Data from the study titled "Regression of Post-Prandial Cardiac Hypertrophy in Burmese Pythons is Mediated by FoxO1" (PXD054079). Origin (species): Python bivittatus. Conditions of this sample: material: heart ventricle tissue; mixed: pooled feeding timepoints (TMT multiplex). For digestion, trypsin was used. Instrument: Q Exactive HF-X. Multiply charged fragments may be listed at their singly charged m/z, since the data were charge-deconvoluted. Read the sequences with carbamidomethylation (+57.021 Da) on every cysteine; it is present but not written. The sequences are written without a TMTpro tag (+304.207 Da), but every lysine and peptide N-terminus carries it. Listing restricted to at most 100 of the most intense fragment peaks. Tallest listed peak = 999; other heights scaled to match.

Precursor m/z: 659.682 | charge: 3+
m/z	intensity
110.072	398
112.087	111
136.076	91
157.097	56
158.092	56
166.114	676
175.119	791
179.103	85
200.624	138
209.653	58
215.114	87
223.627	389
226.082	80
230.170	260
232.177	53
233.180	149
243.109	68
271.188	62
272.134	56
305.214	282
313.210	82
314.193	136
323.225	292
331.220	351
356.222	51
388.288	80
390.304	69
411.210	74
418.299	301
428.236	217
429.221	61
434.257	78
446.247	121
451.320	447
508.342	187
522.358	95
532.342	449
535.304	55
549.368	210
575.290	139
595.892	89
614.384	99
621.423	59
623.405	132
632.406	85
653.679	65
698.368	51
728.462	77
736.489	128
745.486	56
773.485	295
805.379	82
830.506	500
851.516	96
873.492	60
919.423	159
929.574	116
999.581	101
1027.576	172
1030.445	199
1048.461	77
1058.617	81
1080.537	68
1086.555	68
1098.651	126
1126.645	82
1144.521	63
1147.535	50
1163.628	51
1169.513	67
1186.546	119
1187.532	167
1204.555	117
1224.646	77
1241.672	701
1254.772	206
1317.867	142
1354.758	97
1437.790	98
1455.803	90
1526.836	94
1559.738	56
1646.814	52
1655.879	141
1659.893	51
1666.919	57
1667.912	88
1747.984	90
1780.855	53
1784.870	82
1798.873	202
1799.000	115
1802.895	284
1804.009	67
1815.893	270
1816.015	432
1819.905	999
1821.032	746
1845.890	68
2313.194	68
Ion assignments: y1 +R = 175.119, y2 +R = 331.220, y2^2 = 166.114, y3 +N[Deamidated] = 446.247, y3^2 = 223.627, y4 +E = 575.290, y6 +TE = 805.379, y7 +N = 919.423, y8 +E = 1048.461, y9 +V = 1147.535, y10 +G = 1204.555, y13 +NQI = 1559.738, b1 +L = 418.299, b2 +N = 532.342, b4 +QI = 773.485, b5 +G = 830.506, b6 +V = 929.574, b7 +E = 1058.617, b12 = 1646.814, y1-NH3 = 158.092, y2-H2O = 313.210, y2-NH3 = 314.193, y3-H2O = 428.236, y3-NH3 = 429.221, y3-NH3^2 = 215.114, y10-H2O = 1186.546, y10-NH3 = 1187.532, a1 = 390.304, a3 = 632.406, a4 = 745.486, p-H2O^3 = 653.679, immonium R-NH3 = 112.087, intact tag = 305.214
Assignment: LNQIGVENTEEN[Deamidated]RR, probability 0.99
Modified residues: deamidation on N12
Calculated monoisotopic mass: 1976.0248 Da
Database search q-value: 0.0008
Protein match: Fructose-bisphosphate aldolase (ALDOC, A0A9F2RCU9)
Protein positions: 53-66